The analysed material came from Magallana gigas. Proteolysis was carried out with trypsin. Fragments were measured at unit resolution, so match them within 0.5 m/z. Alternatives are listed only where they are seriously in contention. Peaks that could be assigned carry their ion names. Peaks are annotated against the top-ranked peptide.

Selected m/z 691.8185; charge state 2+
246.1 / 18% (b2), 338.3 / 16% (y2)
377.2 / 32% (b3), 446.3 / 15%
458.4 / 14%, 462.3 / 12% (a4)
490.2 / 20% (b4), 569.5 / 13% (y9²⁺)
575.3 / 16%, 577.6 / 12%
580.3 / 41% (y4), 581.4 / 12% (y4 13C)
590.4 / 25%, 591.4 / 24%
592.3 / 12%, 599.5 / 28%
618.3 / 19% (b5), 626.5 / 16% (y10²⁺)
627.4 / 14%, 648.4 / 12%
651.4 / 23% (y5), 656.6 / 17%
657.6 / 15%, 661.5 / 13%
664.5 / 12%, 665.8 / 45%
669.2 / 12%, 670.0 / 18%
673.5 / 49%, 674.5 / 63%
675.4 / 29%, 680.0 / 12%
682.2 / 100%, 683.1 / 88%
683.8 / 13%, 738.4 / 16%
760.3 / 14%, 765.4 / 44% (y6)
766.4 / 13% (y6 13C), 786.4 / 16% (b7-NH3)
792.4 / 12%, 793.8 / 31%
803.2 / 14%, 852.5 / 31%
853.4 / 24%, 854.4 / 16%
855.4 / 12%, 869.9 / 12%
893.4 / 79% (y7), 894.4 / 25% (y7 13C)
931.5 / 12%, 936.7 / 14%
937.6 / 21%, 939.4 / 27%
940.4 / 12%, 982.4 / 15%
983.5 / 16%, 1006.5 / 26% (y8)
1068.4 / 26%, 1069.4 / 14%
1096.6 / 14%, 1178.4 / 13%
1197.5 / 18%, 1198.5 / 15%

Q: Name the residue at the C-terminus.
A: Arginine (R)

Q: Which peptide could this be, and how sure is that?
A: MNMIQNANQYR - 0.99

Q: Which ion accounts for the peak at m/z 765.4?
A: m/z 765.4 is identified as y6, representing the last 6 residues (NANQYR), charge 1+.

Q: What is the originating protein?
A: protein-tyrosine-phosphatase (A0A8W8NZD5), residues 845 to 855 (not unique: other genes encoding it, 1).

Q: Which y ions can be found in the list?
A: y2, y4, y5, y6, y7, y8, y9 and y10.